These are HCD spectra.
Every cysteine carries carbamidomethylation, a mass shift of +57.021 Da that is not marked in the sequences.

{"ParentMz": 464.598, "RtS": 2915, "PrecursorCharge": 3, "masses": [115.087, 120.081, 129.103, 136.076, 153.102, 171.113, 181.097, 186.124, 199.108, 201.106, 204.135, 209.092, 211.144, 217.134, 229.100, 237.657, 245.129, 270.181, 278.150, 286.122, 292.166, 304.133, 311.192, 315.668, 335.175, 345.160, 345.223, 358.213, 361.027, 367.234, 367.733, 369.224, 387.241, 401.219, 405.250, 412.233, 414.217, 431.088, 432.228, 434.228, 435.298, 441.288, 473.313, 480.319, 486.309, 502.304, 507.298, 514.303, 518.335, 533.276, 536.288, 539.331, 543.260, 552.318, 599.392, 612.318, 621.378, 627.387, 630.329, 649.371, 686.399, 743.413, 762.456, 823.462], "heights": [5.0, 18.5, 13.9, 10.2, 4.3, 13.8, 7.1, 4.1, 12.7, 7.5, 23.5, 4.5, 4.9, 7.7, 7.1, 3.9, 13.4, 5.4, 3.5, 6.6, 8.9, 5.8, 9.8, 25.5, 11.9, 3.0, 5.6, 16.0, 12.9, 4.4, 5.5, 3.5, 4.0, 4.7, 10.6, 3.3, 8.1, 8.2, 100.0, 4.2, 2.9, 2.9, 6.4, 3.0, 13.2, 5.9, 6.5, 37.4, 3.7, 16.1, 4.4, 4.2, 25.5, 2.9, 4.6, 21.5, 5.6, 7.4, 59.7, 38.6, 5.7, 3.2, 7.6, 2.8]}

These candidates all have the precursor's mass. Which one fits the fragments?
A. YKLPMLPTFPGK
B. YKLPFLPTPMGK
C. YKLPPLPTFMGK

B
A count of matched b and y ions gives 4 for A, 12 for B and 5 for C.

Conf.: 99%
Labelled peaks: y2 (204.135) | y3 (335.175) | y4 (432.228) | y5 (533.276) | y6 (630.329) | y6++ (315.668) | y7 (743.413) | b2 (292.166) | b3 (405.250) | b4 (502.304) | b5 (649.371) | b6 (762.456) | y1-H2O (129.103) | y2-H2O (186.124) | y4-H2O (414.217) | y6-H2O (612.318) | b3-H2O (387.241) | a5 (621.378) | PT-CO internal (171.113) | PT-H2O internal (181.097) | PT internal (199.108) | PM-CO internal (201.106) | LP internal (211.144) | PF-CO internal (217.134) | PM internal (229.100) | PF internal (245.129) | PMG internal (286.122) | LPF internal (358.213) | KLPF internal (486.309) | Imm-F (120.081) | Imm-Y (136.076)